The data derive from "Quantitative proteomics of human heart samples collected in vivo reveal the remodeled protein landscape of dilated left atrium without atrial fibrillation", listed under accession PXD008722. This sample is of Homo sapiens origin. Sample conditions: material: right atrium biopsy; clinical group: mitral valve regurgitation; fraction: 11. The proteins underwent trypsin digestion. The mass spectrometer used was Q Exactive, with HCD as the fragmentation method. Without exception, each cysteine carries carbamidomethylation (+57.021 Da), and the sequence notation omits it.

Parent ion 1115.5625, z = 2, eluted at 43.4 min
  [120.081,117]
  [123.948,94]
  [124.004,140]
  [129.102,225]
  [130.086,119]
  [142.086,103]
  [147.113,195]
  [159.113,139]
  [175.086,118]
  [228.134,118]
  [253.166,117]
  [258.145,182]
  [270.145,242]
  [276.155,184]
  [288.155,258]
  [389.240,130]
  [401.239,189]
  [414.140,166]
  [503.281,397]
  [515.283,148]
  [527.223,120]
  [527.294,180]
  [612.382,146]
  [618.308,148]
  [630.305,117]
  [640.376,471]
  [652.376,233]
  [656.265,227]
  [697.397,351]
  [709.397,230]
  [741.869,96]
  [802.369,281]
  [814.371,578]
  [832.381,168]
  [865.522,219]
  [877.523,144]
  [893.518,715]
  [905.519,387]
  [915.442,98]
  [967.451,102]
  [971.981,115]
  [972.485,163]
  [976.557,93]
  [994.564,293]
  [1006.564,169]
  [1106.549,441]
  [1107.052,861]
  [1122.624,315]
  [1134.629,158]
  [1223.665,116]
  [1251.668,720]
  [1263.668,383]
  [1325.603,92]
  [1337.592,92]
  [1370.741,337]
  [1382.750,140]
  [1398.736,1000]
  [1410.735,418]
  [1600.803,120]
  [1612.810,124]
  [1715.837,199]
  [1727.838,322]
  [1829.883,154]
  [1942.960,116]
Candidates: not identified